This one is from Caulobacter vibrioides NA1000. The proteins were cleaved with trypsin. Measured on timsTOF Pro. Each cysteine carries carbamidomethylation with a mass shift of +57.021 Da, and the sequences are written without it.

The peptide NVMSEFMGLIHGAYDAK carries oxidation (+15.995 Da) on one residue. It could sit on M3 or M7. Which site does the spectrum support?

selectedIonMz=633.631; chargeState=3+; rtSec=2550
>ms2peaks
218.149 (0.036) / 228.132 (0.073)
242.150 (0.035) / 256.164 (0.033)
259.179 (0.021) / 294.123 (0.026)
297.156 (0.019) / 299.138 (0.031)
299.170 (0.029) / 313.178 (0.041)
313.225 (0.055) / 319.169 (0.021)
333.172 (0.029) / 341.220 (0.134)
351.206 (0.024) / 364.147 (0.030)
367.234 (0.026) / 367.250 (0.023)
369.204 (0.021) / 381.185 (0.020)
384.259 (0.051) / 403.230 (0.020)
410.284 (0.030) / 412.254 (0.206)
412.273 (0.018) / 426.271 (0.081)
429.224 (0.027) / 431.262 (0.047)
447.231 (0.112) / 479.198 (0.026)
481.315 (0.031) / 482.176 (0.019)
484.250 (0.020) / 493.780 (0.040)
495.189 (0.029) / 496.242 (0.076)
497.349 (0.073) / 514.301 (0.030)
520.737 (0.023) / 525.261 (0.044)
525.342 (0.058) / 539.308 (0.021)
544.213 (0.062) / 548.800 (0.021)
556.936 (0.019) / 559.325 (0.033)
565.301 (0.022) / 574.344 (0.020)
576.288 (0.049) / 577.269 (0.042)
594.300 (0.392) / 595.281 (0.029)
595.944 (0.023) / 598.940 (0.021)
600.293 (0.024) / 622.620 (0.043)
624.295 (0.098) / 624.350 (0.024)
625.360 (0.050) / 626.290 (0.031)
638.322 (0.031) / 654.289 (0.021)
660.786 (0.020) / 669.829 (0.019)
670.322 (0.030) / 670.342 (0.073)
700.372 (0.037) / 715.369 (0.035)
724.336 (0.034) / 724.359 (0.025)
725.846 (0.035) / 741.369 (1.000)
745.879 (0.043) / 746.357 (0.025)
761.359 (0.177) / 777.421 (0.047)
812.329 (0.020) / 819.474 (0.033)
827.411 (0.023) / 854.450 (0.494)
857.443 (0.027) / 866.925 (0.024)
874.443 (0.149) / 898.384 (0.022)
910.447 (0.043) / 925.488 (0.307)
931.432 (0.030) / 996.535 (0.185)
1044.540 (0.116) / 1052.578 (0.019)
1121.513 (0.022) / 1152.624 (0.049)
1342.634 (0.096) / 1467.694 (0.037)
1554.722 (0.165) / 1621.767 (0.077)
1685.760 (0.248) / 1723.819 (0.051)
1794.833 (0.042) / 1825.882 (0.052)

With the modification on M7 there is a fit to y12++ at 669.829, y13+ at 1467.694 and y14+ at 1554.722; with it on M3 there is not. The peptide is NVMSEFM(+15.99)GLIHGAYDAK; the site is M7.

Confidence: firm
Matched peaks: 218.149 y2+, 333.172 y3+, 381.185 y7++, 496.242 y4+, 544.213 b5-NH3+, 624.295 y6+, 669.829 y12++, 725.846 y13-NH3++, 761.359 y7+, 874.443 y8+, 1044.540 y10+, 1121.513 b10-NH3+, 1467.694 y13+, 1554.722 y14+, 1621.767 y15-CH4SO+, 1685.760 y15+